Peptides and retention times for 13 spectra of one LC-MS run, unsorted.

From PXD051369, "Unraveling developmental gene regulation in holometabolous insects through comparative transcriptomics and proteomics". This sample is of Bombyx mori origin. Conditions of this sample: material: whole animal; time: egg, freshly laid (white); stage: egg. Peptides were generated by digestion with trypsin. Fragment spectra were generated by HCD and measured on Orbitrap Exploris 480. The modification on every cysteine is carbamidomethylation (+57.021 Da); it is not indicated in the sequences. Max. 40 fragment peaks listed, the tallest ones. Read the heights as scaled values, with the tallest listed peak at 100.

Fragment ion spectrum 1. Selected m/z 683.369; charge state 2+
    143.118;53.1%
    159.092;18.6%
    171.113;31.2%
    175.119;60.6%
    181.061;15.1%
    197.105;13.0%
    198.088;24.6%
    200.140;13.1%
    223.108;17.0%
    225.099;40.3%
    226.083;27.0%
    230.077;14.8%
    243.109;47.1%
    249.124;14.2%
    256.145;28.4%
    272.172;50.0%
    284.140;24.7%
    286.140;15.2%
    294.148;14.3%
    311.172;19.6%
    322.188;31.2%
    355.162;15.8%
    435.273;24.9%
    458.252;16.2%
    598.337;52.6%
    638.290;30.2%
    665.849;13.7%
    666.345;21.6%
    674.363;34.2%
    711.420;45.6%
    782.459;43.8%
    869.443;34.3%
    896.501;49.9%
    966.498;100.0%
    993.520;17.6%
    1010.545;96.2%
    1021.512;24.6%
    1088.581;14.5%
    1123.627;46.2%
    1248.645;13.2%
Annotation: y1 +R at 175.119, y2 +F at 322.188, y3 +I at 435.273, y4 +Y at 598.337, y5 +L at 711.420, y6 +A at 782.459, y7 +N at 896.501, y8 +N at 1010.545, y9 +I at 1123.627, b2 +QN at 243.109, y8-NH3 at 993.520, b2-H2O at 225.099, b2-NH3 at 226.083, b6-NH3 at 638.290, p-H2O 2+ at 674.363
Interpretation: QNINNALYIFR (confidence 99%)
Recorded at 95.9 min

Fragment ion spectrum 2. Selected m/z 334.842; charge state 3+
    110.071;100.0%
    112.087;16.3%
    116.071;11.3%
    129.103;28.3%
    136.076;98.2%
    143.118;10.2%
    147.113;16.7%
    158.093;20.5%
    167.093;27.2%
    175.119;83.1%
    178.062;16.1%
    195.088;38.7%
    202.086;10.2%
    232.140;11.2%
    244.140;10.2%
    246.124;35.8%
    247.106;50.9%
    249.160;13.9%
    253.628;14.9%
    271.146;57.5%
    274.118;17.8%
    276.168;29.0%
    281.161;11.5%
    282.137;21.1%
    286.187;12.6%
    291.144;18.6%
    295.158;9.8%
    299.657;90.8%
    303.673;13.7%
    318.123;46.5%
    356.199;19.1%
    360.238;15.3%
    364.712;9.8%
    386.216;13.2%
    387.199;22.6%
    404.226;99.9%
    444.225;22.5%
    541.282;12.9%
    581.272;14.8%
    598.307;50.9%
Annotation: y1 +R at 175.119, y2 +T at 276.168, y3 +Q at 404.226, y4 +H at 541.282, y4 2+ at 271.146, y5 +G at 598.307, y5 2+ at 299.657, y6 2+ +I at 356.199, y1-NH3 at 158.093, y3-H2O at 386.216, b2-H2O at 274.118, b4-H2O at 444.225, b5-H2O 2+ at 291.144, internal-GH-CO at 167.093, internal-GH at 195.088, H immonium at 110.071, R-NH3 immonium at 112.087, Y immonium at 136.076
Interpretation: QYIGHQTR (confidence 99%)
Recorded at 19.4 min

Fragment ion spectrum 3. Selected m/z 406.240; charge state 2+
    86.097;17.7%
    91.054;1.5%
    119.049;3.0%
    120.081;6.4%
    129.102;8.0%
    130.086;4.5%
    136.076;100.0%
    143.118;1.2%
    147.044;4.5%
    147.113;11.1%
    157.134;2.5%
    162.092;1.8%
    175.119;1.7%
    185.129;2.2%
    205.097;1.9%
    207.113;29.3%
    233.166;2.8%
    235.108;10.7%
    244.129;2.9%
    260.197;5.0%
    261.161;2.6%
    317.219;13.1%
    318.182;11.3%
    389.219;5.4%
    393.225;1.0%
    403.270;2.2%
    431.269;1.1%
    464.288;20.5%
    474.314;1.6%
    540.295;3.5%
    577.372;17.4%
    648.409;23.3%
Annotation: y1 +K at 147.113, y2 +L at 260.197, y3 +G at 317.219, y4 +F at 464.288, y5 +I at 577.372, y6 +A at 648.409, b2 +YA at 235.108, y1-H2O at 129.102, y1-NH3 at 130.086, a2 at 207.113, internal-AI-CO at 157.134, internal-AI at 185.129, internal-FG at 205.097, internal-IF-CO at 233.166, internal-IF at 261.161, internal-IFG at 318.182, internal-AIFG at 389.219, internal-IFGL at 431.269, L/I immonium at 86.097, F immonium at 120.081, Y immonium at 136.076
Interpretation: YAIFGLK (confidence 99%)
Recorded at 85.0 min

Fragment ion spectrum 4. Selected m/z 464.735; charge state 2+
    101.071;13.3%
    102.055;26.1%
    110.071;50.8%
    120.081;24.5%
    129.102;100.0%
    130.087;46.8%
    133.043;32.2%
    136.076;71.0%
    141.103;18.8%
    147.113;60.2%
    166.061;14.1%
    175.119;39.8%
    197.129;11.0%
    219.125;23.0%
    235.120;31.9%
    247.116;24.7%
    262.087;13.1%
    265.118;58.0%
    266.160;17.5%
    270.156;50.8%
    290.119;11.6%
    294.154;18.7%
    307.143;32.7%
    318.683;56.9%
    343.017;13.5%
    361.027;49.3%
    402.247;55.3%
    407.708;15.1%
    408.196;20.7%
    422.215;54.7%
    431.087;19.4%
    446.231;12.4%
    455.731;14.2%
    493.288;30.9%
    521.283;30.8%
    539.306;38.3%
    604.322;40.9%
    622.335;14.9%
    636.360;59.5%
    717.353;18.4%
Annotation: y1 +R at 175.119, y4 +AVG at 402.247, y5 +H at 539.306, y5 2+ at 270.156, y6 +P at 636.360, y6 2+ at 318.683, a1 at 102.055, a2 at 265.118, p-H2O 2+ at 455.731, H immonium at 110.071, Y immonium at 136.076
Interpretation: EYPHAVGR (confidence 98%)
Recorded at 28.0 min

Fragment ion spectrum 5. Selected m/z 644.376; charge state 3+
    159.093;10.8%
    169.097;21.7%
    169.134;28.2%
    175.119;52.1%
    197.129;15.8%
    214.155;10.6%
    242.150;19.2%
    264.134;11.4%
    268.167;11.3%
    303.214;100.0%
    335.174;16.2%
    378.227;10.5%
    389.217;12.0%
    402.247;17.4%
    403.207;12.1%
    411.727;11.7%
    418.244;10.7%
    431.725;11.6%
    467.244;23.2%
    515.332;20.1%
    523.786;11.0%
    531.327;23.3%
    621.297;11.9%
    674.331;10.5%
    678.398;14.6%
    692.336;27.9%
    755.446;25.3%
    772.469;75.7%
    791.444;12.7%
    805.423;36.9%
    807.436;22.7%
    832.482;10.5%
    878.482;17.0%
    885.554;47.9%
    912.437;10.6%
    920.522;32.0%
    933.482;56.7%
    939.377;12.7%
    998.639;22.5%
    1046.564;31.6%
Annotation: y1 +R at 175.119, y2 +K at 303.214, y3 +D at 418.244, y4 +L at 531.327, y6 +QL at 772.469, y7 +L at 885.554, y8 +L at 998.639, y14 2+ at 832.482, b2 +AP at 169.097, b3 +V at 268.167, b6 +HES at 621.297, b7 +A at 692.336, b8 +L at 805.423, b9 +Q at 933.482, b9 2+ at 467.244, b10 +L at 1046.564, b10 2+ at 523.786, y6-NH3 at 755.446, y6-NH3 2+ at 378.227, b7-H2O at 674.331, internal-PV-CO at 169.134, internal-PV at 197.129, internal-LQ-CO at 214.155, internal-LQ at 242.150
Interpretation: APVHESALQLLQLLDKR (confidence 99%)
Recorded at 104.0 min

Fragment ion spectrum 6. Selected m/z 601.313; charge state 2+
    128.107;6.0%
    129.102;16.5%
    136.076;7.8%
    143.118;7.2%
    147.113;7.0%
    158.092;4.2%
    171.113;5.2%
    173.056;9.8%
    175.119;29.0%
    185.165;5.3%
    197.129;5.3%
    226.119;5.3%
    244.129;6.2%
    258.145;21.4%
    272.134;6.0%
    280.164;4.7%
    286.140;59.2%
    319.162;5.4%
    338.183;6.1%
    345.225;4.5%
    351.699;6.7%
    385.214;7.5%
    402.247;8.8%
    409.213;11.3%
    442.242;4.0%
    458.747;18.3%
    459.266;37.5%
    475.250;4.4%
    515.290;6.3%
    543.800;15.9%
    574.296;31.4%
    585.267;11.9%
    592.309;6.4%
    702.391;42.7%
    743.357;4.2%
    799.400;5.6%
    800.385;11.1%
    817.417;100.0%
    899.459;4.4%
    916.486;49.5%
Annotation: y1 +R at 175.119, y3 +GI at 345.225, y4 +N at 459.266, y5 +D at 574.296, y6 +K at 702.391, y6 2+ at 351.699, y7 +D at 817.417, y7 2+ at 409.213, y8 +V at 916.486, y8 2+ at 458.747, y9 2+ +L at 515.290, y10 2+ +G at 543.800, b2 +DG at 173.056, b3 +L at 286.140, b7 at 743.357, y1-NH3 at 158.092, y4-NH3 at 442.242, y7-H2O at 799.400, y7-NH3 at 800.385, y8-NH3 at 899.459, a3 at 258.145, p-H2O 2+ at 592.309, internal-GL-CO at 143.118, internal-GL at 171.113, internal-DK at 244.129
Interpretation: DGLVDKDNGIR (confidence 99%)
Recorded at 40.3 min

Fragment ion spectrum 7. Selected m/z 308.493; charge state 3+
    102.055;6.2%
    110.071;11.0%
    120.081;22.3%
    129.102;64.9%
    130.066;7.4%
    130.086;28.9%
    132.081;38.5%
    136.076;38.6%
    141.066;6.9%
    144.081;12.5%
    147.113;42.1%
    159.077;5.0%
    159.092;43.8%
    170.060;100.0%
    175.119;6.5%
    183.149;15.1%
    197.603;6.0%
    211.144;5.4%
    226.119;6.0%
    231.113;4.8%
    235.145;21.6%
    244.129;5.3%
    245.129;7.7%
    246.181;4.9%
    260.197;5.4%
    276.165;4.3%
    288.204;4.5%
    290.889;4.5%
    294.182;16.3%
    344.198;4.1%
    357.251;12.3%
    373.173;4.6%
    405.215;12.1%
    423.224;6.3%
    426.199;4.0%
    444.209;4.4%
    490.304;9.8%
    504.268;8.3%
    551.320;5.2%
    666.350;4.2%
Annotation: y1 +K at 147.113, y2 +F at 294.182, y3 +E at 423.224, y4 +K at 551.320, y4 2+ at 276.165, y5 +D at 666.350, y1-H2O at 129.102, y1-NH3 at 130.086, y3-H2O at 405.215, internal-DKE at 373.173, internal-ADKE at 444.209, E immonium at 102.055, F immonium at 120.081, W immonium at 159.092
Interpretation: WADKEFK (confidence 99%)
Recorded at 37.3 min

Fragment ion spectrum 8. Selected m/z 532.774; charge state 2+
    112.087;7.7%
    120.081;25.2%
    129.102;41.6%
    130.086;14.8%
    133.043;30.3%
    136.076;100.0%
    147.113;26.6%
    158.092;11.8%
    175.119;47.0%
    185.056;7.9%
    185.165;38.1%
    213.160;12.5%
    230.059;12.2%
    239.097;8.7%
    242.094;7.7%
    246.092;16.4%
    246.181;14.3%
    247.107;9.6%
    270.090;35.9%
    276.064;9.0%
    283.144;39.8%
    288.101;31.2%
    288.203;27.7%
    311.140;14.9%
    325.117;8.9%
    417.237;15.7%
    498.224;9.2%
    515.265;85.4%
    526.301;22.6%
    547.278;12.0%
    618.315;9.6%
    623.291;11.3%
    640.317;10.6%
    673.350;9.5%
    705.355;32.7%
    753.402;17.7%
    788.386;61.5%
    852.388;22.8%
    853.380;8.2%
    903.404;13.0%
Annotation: y1 +R at 175.119, y5 at 547.278, y6 +A at 618.315, y7 +S at 705.355, y8 +M[Oxidation] at 852.388, b2 +LV at 213.160, y1-NH3 at 158.092, y8-CH4SO at 788.386, a2 at 185.165, R-NH3 immonium at 112.087
Interpretation: LVM[Oxidation]SASEGVR (confidence 99%)
Recorded at 33.3 min

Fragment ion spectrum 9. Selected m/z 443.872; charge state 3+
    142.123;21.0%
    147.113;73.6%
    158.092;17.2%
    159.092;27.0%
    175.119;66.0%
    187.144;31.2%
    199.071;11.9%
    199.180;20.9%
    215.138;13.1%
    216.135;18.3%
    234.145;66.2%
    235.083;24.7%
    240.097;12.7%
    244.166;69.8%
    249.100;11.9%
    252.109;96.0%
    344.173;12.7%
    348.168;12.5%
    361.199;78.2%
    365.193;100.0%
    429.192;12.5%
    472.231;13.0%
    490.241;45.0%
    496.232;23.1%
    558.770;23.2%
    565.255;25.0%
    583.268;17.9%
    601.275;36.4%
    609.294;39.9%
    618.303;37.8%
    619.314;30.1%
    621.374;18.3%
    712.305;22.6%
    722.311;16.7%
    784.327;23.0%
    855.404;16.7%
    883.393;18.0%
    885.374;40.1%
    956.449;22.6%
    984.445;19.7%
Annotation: y1 +R at 175.119, y2 +W at 361.199, y3 +E at 490.241, y4 +Q at 618.303, b2 +NH at 252.109, b3 +L at 365.193, b4 +M at 496.232, b5 +S at 583.268, b6 +E at 712.305, y1-NH3 at 158.092, y2-NH3 at 344.173, y3-H2O at 472.231, y4-NH3 at 601.275, b2-NH3 at 235.083, b3-NH3 at 348.168, b5-H2O at 565.255, W immonium at 159.092
Interpretation: NHLMSEQEWR (confidence 99%)
Recorded at 47.8 min

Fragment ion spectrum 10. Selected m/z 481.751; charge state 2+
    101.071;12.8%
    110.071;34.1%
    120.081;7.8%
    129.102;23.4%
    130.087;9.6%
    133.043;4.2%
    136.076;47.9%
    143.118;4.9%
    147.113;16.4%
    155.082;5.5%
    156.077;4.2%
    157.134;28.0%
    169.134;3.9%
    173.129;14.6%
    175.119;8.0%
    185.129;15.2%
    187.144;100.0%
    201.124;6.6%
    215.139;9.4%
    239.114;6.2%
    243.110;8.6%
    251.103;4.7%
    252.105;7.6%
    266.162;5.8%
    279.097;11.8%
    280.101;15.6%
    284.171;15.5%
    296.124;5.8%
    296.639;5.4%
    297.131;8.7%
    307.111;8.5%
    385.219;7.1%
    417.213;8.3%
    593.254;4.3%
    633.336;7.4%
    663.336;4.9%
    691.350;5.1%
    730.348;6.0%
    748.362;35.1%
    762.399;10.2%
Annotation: y1 +K at 147.113, y2 +H at 284.171, y3 +T at 385.219, y5 +TF at 633.336, y6 +D at 748.362, b2 +TI at 215.139, y1-H2O at 129.102, y1-NH3 at 130.087, y2-H2O at 266.162, y6-H2O at 730.348, a2 at 187.144, internal-TH at 239.114, H immonium at 110.071, F immonium at 120.081
Interpretation: TIDTFTHK (confidence 99%)
Recorded at 35.6 min

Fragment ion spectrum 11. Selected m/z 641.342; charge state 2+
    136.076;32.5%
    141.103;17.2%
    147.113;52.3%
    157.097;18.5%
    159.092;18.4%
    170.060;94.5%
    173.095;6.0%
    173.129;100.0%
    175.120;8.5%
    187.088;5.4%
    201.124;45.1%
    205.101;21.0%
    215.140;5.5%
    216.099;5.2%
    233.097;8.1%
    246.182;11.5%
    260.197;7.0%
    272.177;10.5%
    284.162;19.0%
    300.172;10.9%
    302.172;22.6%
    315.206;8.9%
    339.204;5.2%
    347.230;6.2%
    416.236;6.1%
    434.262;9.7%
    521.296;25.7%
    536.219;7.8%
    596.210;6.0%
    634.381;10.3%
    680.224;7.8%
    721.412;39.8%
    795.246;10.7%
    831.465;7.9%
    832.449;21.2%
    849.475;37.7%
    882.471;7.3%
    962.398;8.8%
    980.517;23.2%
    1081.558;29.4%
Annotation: y1 +K at 147.113, y2 +L at 260.197, y3 +S at 347.230, y4 +S at 434.262, y5 +S at 521.296, y6 +I at 634.381, y7 +S at 721.412, y8 +Q at 849.475, y9 +M at 980.517, y10 +T at 1081.558, b2 +SL at 201.124, b3 +T at 302.172, y8-H2O at 831.465, y8-NH3 at 832.449, y8-H2O 2+ at 416.236, b3-H2O at 284.162, a2 at 173.129, internal-TM-CO at 205.101, internal-LT at 215.140, internal-QS at 216.099, internal-TM at 233.097
Interpretation: SLTMQSISSSLK (confidence 99%)
Recorded at 79.3 min

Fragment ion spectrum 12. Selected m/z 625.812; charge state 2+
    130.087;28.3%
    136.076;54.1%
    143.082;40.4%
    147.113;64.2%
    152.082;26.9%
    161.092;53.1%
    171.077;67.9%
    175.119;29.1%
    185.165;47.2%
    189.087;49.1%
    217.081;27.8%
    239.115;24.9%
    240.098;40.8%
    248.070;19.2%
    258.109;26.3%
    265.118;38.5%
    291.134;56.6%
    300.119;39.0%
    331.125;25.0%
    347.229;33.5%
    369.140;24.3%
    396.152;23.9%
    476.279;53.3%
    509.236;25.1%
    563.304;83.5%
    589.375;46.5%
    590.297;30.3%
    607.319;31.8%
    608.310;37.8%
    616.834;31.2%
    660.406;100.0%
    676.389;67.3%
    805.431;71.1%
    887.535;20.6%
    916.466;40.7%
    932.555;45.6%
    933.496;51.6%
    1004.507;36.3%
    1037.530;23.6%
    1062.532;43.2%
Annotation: y1 +K at 147.113, y3 +SL at 347.229, y5 +SE at 563.304, y6 +L at 676.389, y7 +E at 805.431, y8 +Q at 933.496, y9 +E at 1062.532, b2 +ST at 189.087, y1-NH3 at 130.087, y8-NH3 at 916.466, b2-H2O at 171.077, b3-H2O at 300.119, a2 at 161.092, internal-SE at 217.081, internal-EQ-H2O at 240.098, internal-EQ at 258.109
Interpretation: STEQELSESLK (confidence 99%)
Recorded at 52.5 min

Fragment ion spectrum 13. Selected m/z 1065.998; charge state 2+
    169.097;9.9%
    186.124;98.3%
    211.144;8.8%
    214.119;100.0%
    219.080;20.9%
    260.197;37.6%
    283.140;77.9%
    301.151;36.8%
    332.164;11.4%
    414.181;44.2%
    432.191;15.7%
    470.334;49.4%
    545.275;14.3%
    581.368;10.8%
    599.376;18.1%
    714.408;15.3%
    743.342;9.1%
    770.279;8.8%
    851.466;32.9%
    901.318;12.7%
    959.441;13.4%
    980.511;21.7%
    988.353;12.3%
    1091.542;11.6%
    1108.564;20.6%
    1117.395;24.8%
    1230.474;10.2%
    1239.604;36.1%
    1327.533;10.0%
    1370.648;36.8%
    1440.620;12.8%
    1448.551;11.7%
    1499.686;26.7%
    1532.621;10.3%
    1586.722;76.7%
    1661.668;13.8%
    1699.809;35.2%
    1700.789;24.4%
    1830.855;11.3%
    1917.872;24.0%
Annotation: y2 +LK at 260.197, y4 +PI at 470.334, y5 +E at 599.376, y6 +D at 714.408, y7 +H at 851.466, y8 +E at 980.511, y9 +Q at 1108.564, y10 +M at 1239.604, y11 +M at 1370.648, y12 +E at 1499.686, y13 +S at 1586.722, y14 +L at 1699.809, y15 +M at 1830.855, y16 +S at 1917.872, y16 2+ at 959.441, b2 +NV at 214.119, b3 +S at 301.151, b4 +M at 432.191, b5 +L at 545.275, b13 at 1532.621, b14 +E at 1661.668, y5-H2O at 581.368, y9-NH3 at 1091.542, b3-H2O at 283.140, b4-H2O at 414.181, b7-H2O at 743.342, a2 at 186.124, internal-PI at 211.144, internal-SM at 219.080, internal-SML at 332.164
Interpretation: NVSMLSEMMQEHDEPILK (confidence 99%)
Recorded at 97.7 min